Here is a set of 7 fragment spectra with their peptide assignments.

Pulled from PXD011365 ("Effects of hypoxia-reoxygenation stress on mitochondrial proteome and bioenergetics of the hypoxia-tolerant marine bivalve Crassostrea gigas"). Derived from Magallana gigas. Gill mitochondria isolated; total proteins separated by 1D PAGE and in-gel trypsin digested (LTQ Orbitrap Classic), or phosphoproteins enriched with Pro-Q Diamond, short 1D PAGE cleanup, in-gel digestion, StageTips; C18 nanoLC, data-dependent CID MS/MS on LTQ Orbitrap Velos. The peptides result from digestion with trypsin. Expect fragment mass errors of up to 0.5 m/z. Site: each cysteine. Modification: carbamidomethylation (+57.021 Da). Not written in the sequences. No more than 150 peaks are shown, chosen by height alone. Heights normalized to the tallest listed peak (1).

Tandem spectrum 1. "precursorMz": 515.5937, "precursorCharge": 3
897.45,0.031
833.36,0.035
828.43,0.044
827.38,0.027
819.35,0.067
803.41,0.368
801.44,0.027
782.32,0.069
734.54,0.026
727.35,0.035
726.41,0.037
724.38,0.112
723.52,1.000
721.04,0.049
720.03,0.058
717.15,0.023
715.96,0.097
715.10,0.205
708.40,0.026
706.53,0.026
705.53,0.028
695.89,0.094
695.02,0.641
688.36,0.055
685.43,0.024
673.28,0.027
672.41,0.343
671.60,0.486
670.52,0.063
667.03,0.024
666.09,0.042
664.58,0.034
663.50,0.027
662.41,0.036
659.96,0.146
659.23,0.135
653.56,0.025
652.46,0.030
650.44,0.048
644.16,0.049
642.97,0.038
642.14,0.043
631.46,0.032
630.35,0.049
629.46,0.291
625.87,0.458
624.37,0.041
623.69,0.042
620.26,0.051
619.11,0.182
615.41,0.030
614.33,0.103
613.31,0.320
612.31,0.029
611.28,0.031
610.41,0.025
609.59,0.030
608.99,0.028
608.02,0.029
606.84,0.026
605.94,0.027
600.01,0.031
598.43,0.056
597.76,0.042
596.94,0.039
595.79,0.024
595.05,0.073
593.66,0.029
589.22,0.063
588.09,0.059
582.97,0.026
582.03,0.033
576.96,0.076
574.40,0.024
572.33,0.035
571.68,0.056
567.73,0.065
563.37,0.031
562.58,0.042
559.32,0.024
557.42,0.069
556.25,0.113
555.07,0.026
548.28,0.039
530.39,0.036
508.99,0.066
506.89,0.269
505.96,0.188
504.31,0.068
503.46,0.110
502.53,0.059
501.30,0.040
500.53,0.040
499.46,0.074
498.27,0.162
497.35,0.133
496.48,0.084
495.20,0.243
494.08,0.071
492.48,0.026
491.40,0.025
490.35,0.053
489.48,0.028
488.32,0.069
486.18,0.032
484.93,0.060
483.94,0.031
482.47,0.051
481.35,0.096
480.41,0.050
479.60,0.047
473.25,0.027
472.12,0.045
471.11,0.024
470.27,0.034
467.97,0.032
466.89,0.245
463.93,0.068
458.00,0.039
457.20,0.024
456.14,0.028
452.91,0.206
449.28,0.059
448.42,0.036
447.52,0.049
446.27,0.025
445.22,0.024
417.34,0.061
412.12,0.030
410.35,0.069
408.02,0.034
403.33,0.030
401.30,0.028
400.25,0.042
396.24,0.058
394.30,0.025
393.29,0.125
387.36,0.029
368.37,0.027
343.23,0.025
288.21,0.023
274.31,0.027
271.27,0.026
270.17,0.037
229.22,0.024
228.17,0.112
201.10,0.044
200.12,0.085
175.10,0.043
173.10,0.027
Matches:
1) VGMDRPYIGYFAR [very strong, 99%]
Formula: C71H105N19O18S
Fragment matches: 175.10 y1, 228.17 y2-H2O, 288.21 b3, 393.29 y3, 394.30 y3 M+1, 466.89 b8 2+, 495.20 b9 2+, 556.25 y4, 559.32 b5, 613.31 y5, 614.33 y5 M+1, 629.46 y10 2+, 695.02 y11 2+, 723.52 y12 2+, 726.41 y6, 819.35 b7

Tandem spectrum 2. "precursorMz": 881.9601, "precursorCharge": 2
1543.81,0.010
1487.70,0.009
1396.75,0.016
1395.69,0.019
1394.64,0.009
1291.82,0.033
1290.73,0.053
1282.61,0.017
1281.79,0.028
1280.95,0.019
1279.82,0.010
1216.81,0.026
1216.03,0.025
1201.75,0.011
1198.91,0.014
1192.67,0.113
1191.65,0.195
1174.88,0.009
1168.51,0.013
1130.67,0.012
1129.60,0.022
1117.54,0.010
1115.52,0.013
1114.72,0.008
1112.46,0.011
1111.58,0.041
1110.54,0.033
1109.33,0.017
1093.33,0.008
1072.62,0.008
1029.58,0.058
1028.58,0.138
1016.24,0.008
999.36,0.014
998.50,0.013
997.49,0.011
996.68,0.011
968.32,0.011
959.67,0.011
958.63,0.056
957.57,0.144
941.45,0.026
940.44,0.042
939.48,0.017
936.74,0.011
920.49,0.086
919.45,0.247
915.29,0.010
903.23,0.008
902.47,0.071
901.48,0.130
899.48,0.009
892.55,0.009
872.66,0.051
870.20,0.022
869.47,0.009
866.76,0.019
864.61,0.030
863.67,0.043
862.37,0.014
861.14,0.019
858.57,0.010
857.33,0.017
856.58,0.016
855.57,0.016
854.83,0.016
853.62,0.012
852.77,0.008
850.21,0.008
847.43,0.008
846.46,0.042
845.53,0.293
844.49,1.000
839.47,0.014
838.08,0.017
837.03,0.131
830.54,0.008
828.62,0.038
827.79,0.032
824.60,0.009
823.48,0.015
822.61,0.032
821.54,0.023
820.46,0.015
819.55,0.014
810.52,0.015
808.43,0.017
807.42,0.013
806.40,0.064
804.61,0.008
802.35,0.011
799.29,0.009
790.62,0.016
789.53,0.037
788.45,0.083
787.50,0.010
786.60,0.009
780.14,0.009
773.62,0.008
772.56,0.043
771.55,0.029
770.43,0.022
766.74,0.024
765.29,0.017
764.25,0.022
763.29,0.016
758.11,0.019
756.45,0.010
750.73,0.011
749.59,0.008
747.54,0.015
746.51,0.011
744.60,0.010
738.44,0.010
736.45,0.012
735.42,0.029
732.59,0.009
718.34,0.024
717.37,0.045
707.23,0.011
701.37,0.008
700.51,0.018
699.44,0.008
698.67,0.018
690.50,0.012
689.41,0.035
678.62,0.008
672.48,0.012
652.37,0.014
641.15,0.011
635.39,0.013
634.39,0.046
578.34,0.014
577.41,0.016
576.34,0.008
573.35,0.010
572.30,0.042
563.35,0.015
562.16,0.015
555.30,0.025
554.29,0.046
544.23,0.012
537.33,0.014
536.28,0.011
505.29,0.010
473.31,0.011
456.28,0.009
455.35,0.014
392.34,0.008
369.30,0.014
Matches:
1) TEGGQVYAIPLGGMLTR [very strong, 99%]
Formula: C77H127N21O24S
Fragment matches: 554.29 b6-H2O, 572.30 b6, 573.35 b6 M+1, 634.39 y6, 635.39 y6 M+1, 717.37 b7-H2O, 735.42 b7, 736.45 b7 M+1, 788.45 b8-H2O, 789.53 b8-H2O M+1, 806.40 b8, 807.42 b8 M+1, 844.49 y8, 845.53 y8 M+1, 901.48 b9-H2O, 919.45 b9, 920.49 b9 M+1, 957.57 y9, 958.63 y9 M+1, 1028.58 y10, 1029.58 y10 M+1, 1111.58 b11-H2O, 1112.46 b11-H2O M+1, 1129.60 b11, 1130.67 b11 M+1, 1191.65 y11, 1192.67 y11 M+1, 1290.73 y12, 1291.82 y12 M+1

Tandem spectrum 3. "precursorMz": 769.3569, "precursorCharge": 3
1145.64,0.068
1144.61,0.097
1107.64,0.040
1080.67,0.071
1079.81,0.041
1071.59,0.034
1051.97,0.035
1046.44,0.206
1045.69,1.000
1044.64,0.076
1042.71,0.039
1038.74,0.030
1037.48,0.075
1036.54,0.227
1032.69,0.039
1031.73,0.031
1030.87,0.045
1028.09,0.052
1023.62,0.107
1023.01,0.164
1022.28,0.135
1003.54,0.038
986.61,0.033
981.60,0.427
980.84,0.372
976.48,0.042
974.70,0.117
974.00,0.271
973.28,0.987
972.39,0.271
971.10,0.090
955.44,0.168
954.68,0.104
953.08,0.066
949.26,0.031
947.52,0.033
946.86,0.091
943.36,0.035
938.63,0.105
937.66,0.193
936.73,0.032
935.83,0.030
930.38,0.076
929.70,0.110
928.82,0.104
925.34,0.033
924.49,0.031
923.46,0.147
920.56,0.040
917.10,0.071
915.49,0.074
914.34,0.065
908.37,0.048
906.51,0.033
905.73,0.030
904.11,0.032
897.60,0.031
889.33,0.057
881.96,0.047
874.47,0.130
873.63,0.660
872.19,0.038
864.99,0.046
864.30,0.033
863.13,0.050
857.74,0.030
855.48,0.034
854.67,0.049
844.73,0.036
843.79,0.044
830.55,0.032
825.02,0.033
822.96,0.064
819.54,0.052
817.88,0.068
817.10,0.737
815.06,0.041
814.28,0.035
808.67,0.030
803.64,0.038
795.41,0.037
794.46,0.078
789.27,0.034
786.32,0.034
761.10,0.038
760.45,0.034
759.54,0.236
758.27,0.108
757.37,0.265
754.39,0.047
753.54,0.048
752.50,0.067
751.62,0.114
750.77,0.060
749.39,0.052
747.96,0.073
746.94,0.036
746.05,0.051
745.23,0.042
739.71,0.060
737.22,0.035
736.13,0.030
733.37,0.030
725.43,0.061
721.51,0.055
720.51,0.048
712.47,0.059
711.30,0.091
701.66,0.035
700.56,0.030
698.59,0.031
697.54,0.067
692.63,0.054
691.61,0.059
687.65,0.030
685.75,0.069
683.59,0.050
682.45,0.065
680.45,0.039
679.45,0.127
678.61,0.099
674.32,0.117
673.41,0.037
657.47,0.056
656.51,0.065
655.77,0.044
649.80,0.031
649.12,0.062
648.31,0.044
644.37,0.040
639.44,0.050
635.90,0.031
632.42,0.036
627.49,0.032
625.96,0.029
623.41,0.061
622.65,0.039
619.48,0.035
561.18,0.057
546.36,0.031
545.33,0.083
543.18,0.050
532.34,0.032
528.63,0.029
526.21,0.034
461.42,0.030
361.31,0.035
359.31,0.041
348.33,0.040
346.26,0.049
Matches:
1) SEESQLDCLHALEDFALSNK [very strong, 99%]
Formula: C97H152N26O37S
Fragment matches: 532.34 y5, 545.33 y14 3+ or y10-H2O 2+, 561.18 b5, 674.32 b6, 679.45 y6 or y12 2+, 759.54 y13 2+, 789.27 b7, 794.46 y7, 795.41 y7 M+1, 817.10 y14 2+, 873.63 y15 2+, 923.46 y8, 924.49 y8 M+1, 937.66 y16 2+, 971.10 b17-H2O 2+, 980.84 y17 2+, 1023.62 b18 2+, 1036.54 y9, 1037.48 y9 M+1, 1045.69 y18 2+, 1107.64 y10

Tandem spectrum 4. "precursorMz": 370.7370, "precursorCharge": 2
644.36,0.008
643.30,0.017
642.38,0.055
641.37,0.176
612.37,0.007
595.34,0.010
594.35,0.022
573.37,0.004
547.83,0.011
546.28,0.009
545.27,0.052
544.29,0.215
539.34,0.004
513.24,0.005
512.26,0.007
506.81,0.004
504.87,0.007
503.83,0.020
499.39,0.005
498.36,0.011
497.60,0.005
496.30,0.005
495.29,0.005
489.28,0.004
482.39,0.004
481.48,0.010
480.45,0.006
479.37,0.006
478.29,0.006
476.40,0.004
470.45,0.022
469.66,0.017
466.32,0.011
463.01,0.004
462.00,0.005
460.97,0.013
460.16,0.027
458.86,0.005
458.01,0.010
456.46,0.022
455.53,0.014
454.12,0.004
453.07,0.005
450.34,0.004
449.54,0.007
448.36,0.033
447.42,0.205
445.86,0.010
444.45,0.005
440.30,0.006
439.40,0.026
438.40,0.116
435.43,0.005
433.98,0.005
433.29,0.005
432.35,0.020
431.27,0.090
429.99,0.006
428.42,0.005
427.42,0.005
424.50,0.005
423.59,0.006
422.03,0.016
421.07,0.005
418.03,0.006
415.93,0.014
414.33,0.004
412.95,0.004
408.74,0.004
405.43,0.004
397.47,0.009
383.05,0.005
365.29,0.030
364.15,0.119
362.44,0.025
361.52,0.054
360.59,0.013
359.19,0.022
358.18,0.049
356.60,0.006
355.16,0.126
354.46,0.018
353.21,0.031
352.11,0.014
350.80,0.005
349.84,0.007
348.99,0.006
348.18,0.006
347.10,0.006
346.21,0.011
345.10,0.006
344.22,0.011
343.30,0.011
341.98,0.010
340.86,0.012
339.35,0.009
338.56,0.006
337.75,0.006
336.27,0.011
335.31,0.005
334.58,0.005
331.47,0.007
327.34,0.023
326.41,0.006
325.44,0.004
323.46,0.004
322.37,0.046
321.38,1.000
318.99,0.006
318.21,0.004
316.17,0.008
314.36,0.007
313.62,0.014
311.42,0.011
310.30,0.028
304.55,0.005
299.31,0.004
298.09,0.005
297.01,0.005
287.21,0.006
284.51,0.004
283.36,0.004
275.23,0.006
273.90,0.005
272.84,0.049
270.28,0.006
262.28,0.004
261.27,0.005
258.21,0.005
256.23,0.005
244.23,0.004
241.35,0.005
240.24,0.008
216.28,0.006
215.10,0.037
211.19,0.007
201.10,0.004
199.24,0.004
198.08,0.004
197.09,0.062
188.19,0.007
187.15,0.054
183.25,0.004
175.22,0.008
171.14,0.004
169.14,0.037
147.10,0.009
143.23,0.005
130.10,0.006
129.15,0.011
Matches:
1) VPIGVQK [very strong, 98%]
Formula: C34H61N9O9
Fragment matches: 169.14 a2, 197.09 b2, 310.30 b3, 321.38 y6 2+, 431.27 y4, 432.35 y4 M+1, 544.29 y5, 545.27 y5 M+1, 594.35 b6, 595.34 b6 M+1, 641.37 y6, 642.38 y6 M+1

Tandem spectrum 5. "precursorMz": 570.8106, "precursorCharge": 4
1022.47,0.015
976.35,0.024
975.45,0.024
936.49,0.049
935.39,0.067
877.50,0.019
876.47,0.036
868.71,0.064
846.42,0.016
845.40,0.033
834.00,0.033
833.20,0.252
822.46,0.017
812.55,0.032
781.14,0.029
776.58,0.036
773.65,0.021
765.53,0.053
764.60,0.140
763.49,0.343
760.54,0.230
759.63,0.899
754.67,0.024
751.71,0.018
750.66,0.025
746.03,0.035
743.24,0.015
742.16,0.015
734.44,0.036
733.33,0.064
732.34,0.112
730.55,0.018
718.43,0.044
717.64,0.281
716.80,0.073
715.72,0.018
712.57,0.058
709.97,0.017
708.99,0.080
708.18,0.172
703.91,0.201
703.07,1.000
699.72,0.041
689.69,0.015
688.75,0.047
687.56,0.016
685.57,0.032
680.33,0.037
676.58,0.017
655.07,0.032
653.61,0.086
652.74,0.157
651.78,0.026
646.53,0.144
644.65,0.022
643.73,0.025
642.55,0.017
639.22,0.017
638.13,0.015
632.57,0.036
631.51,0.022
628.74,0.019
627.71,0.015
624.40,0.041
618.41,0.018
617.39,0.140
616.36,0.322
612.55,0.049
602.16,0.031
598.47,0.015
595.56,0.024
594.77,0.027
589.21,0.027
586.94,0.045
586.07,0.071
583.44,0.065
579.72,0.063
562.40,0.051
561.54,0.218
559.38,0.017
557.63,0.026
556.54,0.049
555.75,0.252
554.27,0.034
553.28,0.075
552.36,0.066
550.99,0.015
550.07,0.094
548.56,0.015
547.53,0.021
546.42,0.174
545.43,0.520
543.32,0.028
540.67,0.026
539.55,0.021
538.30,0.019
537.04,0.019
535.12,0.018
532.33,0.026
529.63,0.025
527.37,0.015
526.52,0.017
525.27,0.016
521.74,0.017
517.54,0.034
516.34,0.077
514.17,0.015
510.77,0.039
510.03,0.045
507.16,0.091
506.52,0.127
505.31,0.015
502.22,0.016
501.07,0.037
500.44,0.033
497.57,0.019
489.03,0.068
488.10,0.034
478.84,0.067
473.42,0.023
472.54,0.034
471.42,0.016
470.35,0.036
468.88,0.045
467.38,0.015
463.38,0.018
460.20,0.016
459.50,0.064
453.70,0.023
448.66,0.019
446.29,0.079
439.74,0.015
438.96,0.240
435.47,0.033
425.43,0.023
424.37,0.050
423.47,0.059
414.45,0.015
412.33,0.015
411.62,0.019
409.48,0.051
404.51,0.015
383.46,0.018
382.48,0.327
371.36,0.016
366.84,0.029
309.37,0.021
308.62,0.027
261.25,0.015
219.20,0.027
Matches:
1) NEHENPTIKDLILFAVDIAK [very strong, 99%]
Formula: C103H166N26O32
Fragment matches: 382.48 y7 2+, 438.96 y8 2+, 446.29 y4, 545.43 y5, 546.42 y5 M+1, 555.75 b14 3+, 616.36 y6, 617.39 y6 M+1, 624.40 b5, 646.53 b11 2+, 703.07 b12 2+, 759.63 b13 2+, 763.49 y7, 764.60 y7 M+1, 833.20 b14 2+, 876.47 y8, 877.50 y8 M+1, 935.39 b8, 936.49 b8 M+1

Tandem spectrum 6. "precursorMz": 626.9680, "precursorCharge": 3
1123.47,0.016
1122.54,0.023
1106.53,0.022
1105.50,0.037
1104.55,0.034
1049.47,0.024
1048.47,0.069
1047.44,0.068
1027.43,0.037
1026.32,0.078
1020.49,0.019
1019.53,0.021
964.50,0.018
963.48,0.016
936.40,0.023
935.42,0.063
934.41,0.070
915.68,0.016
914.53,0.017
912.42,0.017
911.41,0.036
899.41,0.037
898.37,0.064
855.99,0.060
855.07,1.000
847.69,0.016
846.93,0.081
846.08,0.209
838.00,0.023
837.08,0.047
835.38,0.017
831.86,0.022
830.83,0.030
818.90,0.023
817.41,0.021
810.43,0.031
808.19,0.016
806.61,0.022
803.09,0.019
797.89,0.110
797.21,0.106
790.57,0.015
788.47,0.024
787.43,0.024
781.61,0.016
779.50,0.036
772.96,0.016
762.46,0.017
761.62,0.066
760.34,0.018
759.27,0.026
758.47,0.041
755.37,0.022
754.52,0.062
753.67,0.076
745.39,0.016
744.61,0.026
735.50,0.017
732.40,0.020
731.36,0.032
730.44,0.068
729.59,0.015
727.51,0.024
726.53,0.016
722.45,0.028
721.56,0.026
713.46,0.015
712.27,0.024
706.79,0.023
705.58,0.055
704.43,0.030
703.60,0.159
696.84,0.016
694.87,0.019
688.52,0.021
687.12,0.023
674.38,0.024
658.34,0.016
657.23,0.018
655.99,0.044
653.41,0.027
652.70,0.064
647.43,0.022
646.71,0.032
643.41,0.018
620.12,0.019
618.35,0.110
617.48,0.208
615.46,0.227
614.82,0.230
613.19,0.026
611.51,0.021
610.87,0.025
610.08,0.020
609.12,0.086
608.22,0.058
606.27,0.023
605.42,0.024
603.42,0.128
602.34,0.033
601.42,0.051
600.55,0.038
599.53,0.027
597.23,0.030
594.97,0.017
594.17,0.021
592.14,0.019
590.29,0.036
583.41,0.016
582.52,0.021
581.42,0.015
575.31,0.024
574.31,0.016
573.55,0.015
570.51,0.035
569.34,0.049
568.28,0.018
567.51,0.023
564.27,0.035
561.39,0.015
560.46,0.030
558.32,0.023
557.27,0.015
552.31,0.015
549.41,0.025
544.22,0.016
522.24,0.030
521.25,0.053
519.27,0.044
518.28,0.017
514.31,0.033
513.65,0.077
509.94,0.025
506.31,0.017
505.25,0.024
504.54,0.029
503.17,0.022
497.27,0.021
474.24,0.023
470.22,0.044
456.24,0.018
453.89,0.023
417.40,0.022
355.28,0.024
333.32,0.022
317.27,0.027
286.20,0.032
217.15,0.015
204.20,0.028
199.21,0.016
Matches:
1) GLDSTTVAEHEGLVYCK [very strong, 99%]
Formula: C80H127N21O29S
Fragment matches: 286.20 b3, 470.22 y3, 474.24 b5, 569.34 y4, 575.31 b6, 603.42 y10 2+, 674.38 b7, 703.60 y12 2+, 797.21 y14 2+, 846.08 y15-H2O 2+, 855.07 y15 2+

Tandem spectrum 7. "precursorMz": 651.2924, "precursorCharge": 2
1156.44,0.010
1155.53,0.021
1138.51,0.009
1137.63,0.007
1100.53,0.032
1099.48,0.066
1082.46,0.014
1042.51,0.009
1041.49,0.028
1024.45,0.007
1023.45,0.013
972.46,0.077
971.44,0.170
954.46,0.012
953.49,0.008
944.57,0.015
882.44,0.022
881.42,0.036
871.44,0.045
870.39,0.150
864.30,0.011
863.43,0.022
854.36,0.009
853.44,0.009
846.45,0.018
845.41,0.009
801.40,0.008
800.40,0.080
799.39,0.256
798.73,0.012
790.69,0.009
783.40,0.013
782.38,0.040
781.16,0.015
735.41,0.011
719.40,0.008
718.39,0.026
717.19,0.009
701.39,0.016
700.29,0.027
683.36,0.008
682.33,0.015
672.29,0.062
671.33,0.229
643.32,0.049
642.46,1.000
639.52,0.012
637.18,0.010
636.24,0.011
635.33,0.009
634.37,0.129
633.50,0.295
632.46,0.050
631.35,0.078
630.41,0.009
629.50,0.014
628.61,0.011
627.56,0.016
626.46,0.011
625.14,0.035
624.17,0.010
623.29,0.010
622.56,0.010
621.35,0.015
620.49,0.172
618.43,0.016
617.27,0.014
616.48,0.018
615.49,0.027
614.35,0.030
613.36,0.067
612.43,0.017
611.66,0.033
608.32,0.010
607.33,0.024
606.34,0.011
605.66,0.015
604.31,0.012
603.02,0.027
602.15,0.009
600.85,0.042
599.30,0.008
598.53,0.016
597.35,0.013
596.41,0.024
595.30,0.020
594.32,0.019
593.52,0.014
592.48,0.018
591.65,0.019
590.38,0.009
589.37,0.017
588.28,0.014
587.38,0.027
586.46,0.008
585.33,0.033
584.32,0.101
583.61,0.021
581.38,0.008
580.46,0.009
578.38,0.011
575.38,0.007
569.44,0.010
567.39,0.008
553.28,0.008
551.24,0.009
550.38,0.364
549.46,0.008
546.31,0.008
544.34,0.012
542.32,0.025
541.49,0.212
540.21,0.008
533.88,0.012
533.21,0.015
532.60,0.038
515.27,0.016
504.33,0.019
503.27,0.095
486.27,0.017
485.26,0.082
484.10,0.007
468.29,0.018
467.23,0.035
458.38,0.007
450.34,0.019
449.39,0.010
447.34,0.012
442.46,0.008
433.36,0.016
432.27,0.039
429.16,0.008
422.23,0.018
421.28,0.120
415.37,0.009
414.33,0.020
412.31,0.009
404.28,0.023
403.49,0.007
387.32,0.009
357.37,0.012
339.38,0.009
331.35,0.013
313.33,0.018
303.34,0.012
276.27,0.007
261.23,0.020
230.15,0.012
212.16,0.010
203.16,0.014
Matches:
1) TTQTAQSYCNK [very strong, 99%]
Formula: C52H84N16O21S
Fragment matches: 414.33 b4-H2O, 421.28 y3, 422.23 y3 M+1, 432.27 b4, 485.26 b5-H2O, 503.27 b5, 504.33 b5 M+1, 541.49 y9-H2O 2+, 550.38 y9 2+, 584.32 y4, 585.33 y4 M+1, 600.85 y10 2+, 613.36 b6-H2O, 631.35 b6, 642.46 precursor-H2O 2+, 671.33 y5, 672.29 y5 M+1, 700.29 b7-H2O, 718.39 b7, 719.40 b7 M+1, 782.38 y6-NH3, 783.40 y6-NH3 M+1, 799.39 y6, 800.40 y6 M+1, 863.43 b8-H2O, 864.30 b8-H2O M+1, 870.39 y7, 871.44 y7 M+1, 881.42 b8, 882.44 b8 M+1, 971.44 y8, 972.46 y8 M+1, 1041.49 b9, 1042.51 b9 M+1, 1099.48 y9, 1100.53 y9 M+1, 1155.53 b10, 1156.44 b10 M+1